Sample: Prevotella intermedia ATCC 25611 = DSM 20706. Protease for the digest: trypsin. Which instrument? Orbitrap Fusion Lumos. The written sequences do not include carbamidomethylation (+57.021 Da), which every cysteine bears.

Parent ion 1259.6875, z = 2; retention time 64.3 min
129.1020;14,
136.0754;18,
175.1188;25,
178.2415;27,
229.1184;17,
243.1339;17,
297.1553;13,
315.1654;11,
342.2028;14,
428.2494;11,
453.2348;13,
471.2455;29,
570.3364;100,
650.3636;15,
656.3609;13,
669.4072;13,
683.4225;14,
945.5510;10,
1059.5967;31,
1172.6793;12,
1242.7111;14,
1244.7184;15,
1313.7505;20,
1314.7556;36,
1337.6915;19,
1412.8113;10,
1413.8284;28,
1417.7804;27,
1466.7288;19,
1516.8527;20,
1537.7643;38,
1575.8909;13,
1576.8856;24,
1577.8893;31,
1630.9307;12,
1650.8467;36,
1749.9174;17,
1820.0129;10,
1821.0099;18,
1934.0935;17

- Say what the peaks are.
  175.1188 (y1), 570.3364 (y5), 669.4072 (y6), 1059.5967 (y9), 1337.6915 (y11), 1466.7288 (y12), 1537.7643 (y13), 1650.8467 (y14), 1749.9174 (y15), 315.1654 (b3), 428.2494 (b4), 656.3609 (b6), 297.1553 (b3-H2O), 229.1184 (int LD), 342.2028 (int LLD), 136.0754 (immonium Y)

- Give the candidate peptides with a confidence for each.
  VSQLLDIVLAEYDYNLVPLANR
Confidence: 0.90

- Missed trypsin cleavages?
  None.